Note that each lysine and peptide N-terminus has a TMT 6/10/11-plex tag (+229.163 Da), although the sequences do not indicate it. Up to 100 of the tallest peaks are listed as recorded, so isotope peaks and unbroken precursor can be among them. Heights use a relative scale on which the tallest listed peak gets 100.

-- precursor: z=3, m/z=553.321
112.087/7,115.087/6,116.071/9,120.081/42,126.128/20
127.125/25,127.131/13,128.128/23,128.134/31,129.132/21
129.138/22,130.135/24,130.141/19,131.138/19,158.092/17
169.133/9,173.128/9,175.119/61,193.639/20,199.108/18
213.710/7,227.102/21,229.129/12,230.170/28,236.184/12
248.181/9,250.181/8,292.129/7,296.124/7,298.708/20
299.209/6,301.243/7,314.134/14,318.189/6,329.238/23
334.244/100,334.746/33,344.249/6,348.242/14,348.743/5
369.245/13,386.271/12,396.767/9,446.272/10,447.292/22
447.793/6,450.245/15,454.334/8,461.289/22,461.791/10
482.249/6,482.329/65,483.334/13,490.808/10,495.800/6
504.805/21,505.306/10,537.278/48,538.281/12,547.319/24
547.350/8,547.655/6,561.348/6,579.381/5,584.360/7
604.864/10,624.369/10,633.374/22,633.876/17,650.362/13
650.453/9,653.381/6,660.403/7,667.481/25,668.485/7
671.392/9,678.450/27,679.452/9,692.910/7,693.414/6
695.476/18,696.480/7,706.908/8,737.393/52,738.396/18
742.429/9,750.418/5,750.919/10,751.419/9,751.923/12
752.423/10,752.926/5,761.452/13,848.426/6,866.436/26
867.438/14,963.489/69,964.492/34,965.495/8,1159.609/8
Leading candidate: RLPVPESISGFAR
ID confidence: high, 99%
Monoisotopic mass: 1656.9514 Da; Cleavages seen: 12 of 12; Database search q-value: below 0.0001; Organism: Equus caballus; Residues the ladder does not order: none
Peak annotations:
112.09,R-NH3 immonium
120.08,F immonium
126.13,reporter ion
127.13,reporter ion
127.13,reporter ion
128.13,reporter ion
128.13,reporter ion
129.13,reporter ion
129.14,reporter ion
130.14,reporter ion
130.14,reporter ion
131.14,reporter ion
158.09,y1-NH3
175.12,y1
193.64,b1²⁺
199.11,int. PE-CO
227.10,int. PE
229.13,y2-NH3
230.17,tag ion
250.18,b2²⁺
292.13,int. SGF
296.12,int. PES-H2O
298.71,b3²⁺
299.21,b3²⁺ isotope
314.13,int. PES
348.24,b4²⁺
348.74,b4²⁺ isotope
386.27,b1
396.77,b5²⁺
450.25,y4
461.29,b6²⁺
461.79,b6²⁺ isotope
482.25,y9²⁺
482.33,b2-NH3
483.33,b2-NH3 isotope
495.80,b7-H2O²⁺
504.81,b7²⁺
505.31,b7²⁺ isotope
537.28,y5
538.28,y5 isotope
547.32,prec-H2O³⁺
547.66,prec-H2O³⁺ isotope
561.35,b8²⁺
579.38,b3-NH3
604.86,b9²⁺
624.37,b10-H2O²⁺
633.37,b10²⁺
633.88,b10²⁺ isotope
650.36,y6
667.48,a4
668.49,a4 isotope
678.45,b4-NH3
679.45,b4-NH3 isotope
695.48,b4
696.48,b4 isotope
706.91,b11²⁺
737.39,y7
738.40,y7 isotope
742.43,b12²⁺
848.43,y8-H2O
866.44,y8
867.44,y8 isotope
963.49,y9
964.49,y9 isotope
965.50,y9 2nd isotope
1159.61,y11

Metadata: In terms of species, the sample is from Equus caballus. Conditions of this sample: strain: Warmblood; material: gluteus medius muscle; mixed groups: myofibrillar myopathy and control horses in one TMT10 set; extract: RIPA buffer protein extract, tryptic peptides. Cleaved with trypsin. Measurements were performed with Q Exactive HF as the instrument.